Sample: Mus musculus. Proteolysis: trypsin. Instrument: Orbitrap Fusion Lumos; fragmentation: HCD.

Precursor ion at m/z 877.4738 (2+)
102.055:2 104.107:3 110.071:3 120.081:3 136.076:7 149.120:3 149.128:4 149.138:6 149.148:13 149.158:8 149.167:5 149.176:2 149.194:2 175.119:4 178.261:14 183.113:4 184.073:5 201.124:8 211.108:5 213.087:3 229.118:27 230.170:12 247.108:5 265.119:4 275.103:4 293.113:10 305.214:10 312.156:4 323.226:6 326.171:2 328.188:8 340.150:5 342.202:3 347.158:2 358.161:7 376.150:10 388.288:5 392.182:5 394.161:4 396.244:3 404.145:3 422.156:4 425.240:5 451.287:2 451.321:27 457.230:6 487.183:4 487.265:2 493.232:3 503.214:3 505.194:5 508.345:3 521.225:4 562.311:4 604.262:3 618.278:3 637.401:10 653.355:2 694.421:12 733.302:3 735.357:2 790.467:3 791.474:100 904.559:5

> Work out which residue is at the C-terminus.
It is lysine (K).

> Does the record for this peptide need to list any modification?
Yes, it is modified: a TMTpro tag on K12.

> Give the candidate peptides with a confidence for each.
1. VEVEYETLPGWK(tmtpro) (99%)

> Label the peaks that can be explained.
{"Imm-E": 102.055, "Imm-Y": 136.076, "a2+": 201.124, "b2-H2O+": 211.108, "b2+": 229.118, "int(EY-CO)": 265.119, "int(EY-H2O)": 275.103, "int(EY)": 293.113, "cleaved tag": 305.214, "b3+": 328.188, "int(EVE-H2O)": 340.150, "int(EVE)": 358.161, "int(YET-H2O)": 376.150, "int(VEY)": 392.182, "int(YET)": 394.161, "int(EYE-H2O)": 404.145, "int(EYE)": 422.156, "y1+": 451.321, "b4+": 457.230, "int(EVEY)": 521.225, "y2+": 637.401, "y3+": 694.421, "y4+": 791.474, "y5+": 904.559}

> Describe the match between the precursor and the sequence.
The error is +4.1 ppm relative to the theoretical m/z of 877.4702.

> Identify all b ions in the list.
b2, b3 and b4.

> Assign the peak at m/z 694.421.
It is y3+ at m/z 694.421: the last 3 residues (GWK), charge 1+.

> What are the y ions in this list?
y1, y2, y3, y4 and y5.